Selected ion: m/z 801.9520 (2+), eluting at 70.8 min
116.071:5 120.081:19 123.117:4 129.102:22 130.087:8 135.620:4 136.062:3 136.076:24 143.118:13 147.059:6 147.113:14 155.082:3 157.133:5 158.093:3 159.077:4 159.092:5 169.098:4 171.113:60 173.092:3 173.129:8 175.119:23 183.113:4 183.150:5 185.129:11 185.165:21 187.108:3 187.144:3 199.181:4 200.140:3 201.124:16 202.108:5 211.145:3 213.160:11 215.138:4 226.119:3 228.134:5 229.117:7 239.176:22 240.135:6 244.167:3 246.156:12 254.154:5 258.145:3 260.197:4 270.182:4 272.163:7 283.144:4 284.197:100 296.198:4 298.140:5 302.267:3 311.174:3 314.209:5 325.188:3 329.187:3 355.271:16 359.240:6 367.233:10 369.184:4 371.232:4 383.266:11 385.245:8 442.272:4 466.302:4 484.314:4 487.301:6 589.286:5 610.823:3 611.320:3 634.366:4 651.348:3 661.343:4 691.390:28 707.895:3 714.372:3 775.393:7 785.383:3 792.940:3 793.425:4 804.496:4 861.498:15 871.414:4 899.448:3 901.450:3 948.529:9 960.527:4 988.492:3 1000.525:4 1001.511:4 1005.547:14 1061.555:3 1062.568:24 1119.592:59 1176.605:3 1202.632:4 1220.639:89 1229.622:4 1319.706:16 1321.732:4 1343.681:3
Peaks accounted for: y1 (175.12), y2 (246.16), y3 (359.24), y4 (487.30), y5 (634.37), y6 (691.39), y8 (861.50), y9 (948.53), y10 (1005.55), y11 (1062.57), y12 (1119.59), y13 (1220.64), y13++ (610.82), y14 (1319.71), b2 (171.11), b3 (284.20), b4 (383.27), b5 (484.31), y1-NH3 (158.09), y13-H2O (1202.63), y14-H2O++ (651.35), y15-H2O++ (707.90), b5-H2O (466.30), a2 (143.12), a4 (355.27), prec-H2O++ (792.94), internal AL-CO (157.13), internal TG (159.08), internal VT-CO (173.13), internal VT-H2O (183.11), internal AL (185.13), internal LV-CO (185.17), internal VT (201.12), internal LV (213.16), internal GIG (228.13), internal VTG-H2O (240.14), internal VTG (258.15), internal LVT-H2O (296.20), internal LVT (314.21), internal LVTG (371.23), internal ALVT (385.25), imm. F (120.08), y13++ isotope (611.32)
Candidate: VALVTGGGSGIGFQIAR (99%)
Chemical formula: C71H119N21O21
Calculated monoisotopic mass: 1601.8889 Da
Intensity explained: 69%
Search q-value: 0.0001
Protein match: 2,4-dienoyl-CoA reductase [(3E)-enoyl-CoA-producing] (DECR, D8LGG4)
Organism: Ectocarpus siliculosus
Order not fixed by the main ion series: V1-A2, G10-I11

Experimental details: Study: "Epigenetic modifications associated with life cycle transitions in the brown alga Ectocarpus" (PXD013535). The sample was sourced from Ectocarpus siliculosus. Sample conditions: strain: Ec32; material: histones from isolated nuclei; extract: acid-extracted histones, SDS-PAGE gel band, protease digest. The peptides come from proteins digested with trypsin. MS2 spectra: HCD, acquired on Q Exactive HF-X.